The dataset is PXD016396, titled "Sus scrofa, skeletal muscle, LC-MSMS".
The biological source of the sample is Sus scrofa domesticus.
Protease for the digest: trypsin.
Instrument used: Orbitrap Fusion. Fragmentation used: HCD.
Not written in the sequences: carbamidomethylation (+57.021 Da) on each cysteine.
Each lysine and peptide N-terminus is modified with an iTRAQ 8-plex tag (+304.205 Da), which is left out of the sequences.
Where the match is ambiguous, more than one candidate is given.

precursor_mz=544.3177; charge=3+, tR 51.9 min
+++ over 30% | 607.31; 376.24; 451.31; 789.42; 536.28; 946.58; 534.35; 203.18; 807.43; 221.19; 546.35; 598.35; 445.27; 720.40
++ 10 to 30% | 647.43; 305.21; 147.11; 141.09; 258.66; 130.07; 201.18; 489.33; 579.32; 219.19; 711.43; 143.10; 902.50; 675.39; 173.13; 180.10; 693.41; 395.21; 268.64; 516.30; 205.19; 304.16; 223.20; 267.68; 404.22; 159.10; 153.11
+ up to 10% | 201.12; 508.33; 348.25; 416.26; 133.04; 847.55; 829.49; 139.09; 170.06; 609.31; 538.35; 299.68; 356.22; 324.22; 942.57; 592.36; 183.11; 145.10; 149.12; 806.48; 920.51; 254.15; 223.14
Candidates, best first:
1. ACAISILM(ox)K	firm
Mods: oxidation on M8; Formula: C57[13C]14H127N17[15N]2O19S2; Calculated mass: 1629.9407 Da; Intensity explained: 53%; Backbone bonds with an ion: 8 of 8; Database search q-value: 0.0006; Measured neutral mass: 1629.931 Da; Cleavage: one end was not made by the enzyme; Order taken from the database: none
Peaks accounted for: y1 451.31, y2 598.35, y2^2 299.68, y3 711.43, y3^2 356.22, b1 376.24, b2 536.28, b3 607.31, b4 720.40, b5 807.43, b6 920.51, y2-CH4SO 534.35, y2-CH4SO^2 267.68, y3-CH4SO 647.43, y3-CH4SO^2 324.22, y5-CH4SO 847.55, b5-H2O 789.42, b6-H2O 902.50, a1 348.25, a3 579.32, int. IS-CO 173.13, int. IS-H2O 183.11, int. IS 201.12, imm. C(cam) 133.04